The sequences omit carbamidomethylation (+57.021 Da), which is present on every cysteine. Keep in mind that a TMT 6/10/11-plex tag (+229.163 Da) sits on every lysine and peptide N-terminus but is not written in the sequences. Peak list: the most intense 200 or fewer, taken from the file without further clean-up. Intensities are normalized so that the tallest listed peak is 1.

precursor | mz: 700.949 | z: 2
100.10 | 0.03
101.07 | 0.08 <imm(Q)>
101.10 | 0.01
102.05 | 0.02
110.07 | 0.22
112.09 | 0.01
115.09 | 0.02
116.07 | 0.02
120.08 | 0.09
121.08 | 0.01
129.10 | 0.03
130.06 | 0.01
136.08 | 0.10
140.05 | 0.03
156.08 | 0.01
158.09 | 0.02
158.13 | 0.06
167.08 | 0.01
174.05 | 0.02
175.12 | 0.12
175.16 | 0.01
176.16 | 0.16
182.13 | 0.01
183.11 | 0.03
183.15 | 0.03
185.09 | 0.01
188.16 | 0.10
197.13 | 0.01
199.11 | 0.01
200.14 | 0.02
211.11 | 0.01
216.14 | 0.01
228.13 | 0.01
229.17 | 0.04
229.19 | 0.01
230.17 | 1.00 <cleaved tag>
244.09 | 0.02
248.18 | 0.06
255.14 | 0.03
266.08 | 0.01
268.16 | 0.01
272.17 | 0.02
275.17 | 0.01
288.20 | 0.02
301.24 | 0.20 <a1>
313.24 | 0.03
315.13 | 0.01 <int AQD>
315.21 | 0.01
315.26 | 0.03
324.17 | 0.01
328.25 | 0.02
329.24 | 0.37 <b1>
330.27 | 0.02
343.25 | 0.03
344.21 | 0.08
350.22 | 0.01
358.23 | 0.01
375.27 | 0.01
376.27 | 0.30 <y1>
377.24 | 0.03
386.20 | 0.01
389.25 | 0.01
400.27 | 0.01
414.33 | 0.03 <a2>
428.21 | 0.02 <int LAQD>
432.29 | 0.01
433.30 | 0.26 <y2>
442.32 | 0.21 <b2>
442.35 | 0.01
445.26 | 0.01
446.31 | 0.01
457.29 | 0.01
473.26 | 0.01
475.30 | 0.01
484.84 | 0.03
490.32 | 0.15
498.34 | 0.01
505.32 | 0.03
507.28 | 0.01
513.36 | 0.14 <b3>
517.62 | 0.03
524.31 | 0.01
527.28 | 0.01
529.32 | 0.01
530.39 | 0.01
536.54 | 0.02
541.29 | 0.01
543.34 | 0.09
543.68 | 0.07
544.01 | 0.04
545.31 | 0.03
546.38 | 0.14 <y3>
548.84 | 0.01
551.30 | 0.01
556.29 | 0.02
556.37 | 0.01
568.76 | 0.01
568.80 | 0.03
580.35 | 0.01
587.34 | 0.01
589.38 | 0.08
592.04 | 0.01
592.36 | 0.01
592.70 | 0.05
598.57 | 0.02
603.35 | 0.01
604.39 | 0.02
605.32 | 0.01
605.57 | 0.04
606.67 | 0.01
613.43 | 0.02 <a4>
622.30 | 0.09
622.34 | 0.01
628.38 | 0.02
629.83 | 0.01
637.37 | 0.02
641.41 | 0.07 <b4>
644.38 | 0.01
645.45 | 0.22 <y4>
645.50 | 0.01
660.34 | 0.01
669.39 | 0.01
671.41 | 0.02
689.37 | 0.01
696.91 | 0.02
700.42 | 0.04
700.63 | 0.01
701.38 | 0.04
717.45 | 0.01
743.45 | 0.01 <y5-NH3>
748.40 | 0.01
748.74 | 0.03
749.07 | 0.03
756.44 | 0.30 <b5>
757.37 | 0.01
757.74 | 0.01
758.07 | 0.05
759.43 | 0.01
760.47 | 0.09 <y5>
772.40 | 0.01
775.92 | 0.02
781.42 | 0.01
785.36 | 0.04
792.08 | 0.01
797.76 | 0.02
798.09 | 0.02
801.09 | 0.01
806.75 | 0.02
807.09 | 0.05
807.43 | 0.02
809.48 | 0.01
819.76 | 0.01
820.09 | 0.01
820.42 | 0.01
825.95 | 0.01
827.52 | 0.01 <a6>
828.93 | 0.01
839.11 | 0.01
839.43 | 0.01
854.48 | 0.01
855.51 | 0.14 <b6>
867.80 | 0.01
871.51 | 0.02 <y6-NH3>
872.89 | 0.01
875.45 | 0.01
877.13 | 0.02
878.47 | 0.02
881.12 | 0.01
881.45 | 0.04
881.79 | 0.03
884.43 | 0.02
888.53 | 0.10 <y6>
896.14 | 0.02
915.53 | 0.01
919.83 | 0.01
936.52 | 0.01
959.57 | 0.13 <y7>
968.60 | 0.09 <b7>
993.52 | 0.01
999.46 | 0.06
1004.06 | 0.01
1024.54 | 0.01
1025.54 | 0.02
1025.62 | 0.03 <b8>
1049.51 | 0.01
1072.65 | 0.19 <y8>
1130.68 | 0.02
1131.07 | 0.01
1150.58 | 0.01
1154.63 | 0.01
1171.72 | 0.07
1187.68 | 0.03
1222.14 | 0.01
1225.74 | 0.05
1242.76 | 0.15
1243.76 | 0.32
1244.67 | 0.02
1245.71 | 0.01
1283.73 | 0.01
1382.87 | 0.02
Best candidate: VLAQDVLGK [99%]
Mods: only the fixed ones | Formula: C58[13C]8H115N13[15N]2O17 | Calculated mass: 1399.8804 Da | Cleavages seen: 8 of 8 | Stretches of unproven order: none

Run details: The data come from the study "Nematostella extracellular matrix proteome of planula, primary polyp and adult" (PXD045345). Organism of origin: Nematostella vectensis. The sample: material: decellularized mesoglea (extracellular matrix). The peptides come from proteins digested with trypsin. MS instrument: Q Exactive.